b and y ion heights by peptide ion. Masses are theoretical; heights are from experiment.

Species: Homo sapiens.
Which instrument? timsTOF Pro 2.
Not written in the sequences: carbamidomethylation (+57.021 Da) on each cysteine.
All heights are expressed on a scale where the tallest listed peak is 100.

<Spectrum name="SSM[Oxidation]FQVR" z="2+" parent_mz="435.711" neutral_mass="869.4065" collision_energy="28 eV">
<mz>549.314 402.246 696.350 322.107 783.382 274.187</mz>
<y>100 36 33 15 12 6</y>
<assignment>"y4" "y3" "y5" "b3" "y6" "y2"</assignment>
</Spectrum>

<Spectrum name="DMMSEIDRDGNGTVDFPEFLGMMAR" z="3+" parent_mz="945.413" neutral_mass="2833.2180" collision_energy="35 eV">
<mz>526.257 818.833 1051.506 1229.062 1121.025 465.147 678.343 599.791 1412.670 661.261 871.405 632.750 761.319 785.873 1005.414 825.411 1164.001 978.402 707.274 892.367 565.258 711.785 1078.949 377.197 1064.483 757.363 657.305 1313.602 378.115 954.454 1135.491 1198.575 822.301 928.919 1150.450 575.729 1570.739 1521.631 594.190 1264.493 1422.562 1093.429</mz>
<y>100 63 49 49 49 46 46 45 43 40 40 39 39 39 38 36 36 33 31 31 29 29 28 26 26 25 25 25 24 24 24 21 19 18 18 16 15 15 12 6 6 5</y>
<assignment>"y9(2+)" "b15(2+)" "y9" "y22(2+)" "y20(2+)" "b4" "y6" "y10(2+)" "y12" "b12(2+)" "y16(2+)" "b11(2+)" "b14(2+)" "y14(2+)" "b18(2+)" "y7" "b21(2+)" "b8" "b6" "b16(2+)" "y5" "b13(2+)" "b19(2+)" "y3" "y19(2+)" "y13(2+)" "y11(2+)" "y11" "b3" "y8" "b20(2+)" "y10" "b7" "y17(2+)" "b10" "b10(2+)" "y14" "b14" "b5" "b11" "b13" "b9"</assignment>
</Spectrum>

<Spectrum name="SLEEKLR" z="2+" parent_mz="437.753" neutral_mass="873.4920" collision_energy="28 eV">
<mz>674.383 545.341 288.203 416.298 787.467</mz>
<y>100 37 24 24 15</y>
<assignment>"y5" "y4" "y2" "y3" "y6"</assignment>
</Spectrum>

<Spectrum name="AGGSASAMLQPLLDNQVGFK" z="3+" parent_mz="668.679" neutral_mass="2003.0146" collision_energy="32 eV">
<mz>633.266 565.814 344.156 746.350 807.400 874.409 692.373 450.271 351.203 1130.620 502.226 920.484 629.843 1033.568 1084.546 578.330 1258.679</mz>
<y>100 62 53 53 53 53 46 45 44 44 44 39 38 34 29 24 8</y>
<assignment>"b8" "y10(2+)" "b5" "b9" "y7" "b10" "y6" "y4" "y3" "y10" "b7" "y8" "y11(2+)" "y9" "b12" "y5" "y11"</assignment>
</Spectrum>

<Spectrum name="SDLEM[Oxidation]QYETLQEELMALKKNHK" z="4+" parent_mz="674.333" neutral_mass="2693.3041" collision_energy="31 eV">
<mz>791.443 734.901 841.967 592.228 485.287 541.829 670.871 906.488 1113.440 606.350 767.489 445.193 838.526 398.215 969.566 720.287 1340.735 654.405 1082.650 1012.393 883.350 988.020</mz>
<y>100 90 88 81 62 60 59 52 52 49 49 46 41 39 37 31 31 29 28 23 21 16</y>
<assignment>"y13(2+)" "y12(2+)" "y14(2+)" "b5" "y8(2+)" "y9(2+)" "y11(2+)" "y15(2+)" "b9" "y10(2+)" "y6" "b4" "y7" "y3" "y8" "b6" "y11" "y5" "y9" "b8" "b7" "y16(2+)"</assignment>
</Spectrum>

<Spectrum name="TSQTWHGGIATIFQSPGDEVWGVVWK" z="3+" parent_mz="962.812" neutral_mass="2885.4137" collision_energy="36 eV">
<mz>432.261 855.374 764.881 774.430 333.192 636.325 570.775 627.317 1358.674 1271.642 679.841 1007.469 924.470 856.923 942.947 1615.786 817.404 873.946 1039.496 808.397 968.458 1057.003 700.852 418.193 873.498 1140.543 1174.589 588.350 1150.043 743.870 959.989 1486.733 1633.801 1253.627</mz>
<y>100 89 84 84 80 76 75 74 73 72 64 58 58 56 56 52 52 51 51 48 46 45 45 44 42 42 41 39 32 23 21 18 17 8</y>
<assignment>"y3" "b8" "b14(2+)" "y6" "y2" "y11(2+)" "b11(2+)" "b12(2+)" "y12" "y11" "y12(2+)" "b19(2+)" "y16(2+)" "b16(2+)" "b18(2+)" "b15" "y14(2+)" "y15(2+)" "b10" "b15(2+)" "b9" "b20(2+)" "b13(2+)" "b4" "y7" "b11" "y10" "y5" "b21(2+)" "y13(2+)" "y17(2+)" "y13" "y14" "b12"</assignment>
</Spectrum>

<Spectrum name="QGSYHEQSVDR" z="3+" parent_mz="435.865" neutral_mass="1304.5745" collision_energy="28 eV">
<mz>476.246 573.242 290.146 389.214 435.707 733.348 604.305 870.406</mz>
<y>100 98 97 79 69 59 56 54</y>
<assignment>"y4" "b5" "y2" "y3" "y7(2+)" "y6" "y5" "y7"</assignment>
</Spectrum>

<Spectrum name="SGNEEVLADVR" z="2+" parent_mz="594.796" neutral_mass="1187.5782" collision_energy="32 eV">
<mz>573.336 801.446 517.189 389.214 915.405 616.257 930.489 460.251 672.404 274.187</mz>
<y>100 99 96 88 86 68 62 57 52 30</y>
<assignment>"y5" "y7" "b5" "y3" "b9" "b6" "y8" "y4" "y6" "y2"</assignment>
</Spectrum>

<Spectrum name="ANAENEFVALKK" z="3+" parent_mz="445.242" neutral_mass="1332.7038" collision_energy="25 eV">
<mz>539.301 275.208 474.779 629.253 388.292 459.329 500.210 558.397 776.321 574.819 705.466 386.167 1077.594 948.551 834.508 1148.631</mz>
<y>100 93 93 87 86 78 76 69 67 55 51 49 47 45 33 27</y>
<assignment>"y9(2+)" "y2" "y8(2+)" "b6" "y3" "y4" "b5" "y5" "b7" "y10(2+)" "y6" "b4" "y9" "y8" "y7" "y10"</assignment>
</Spectrum>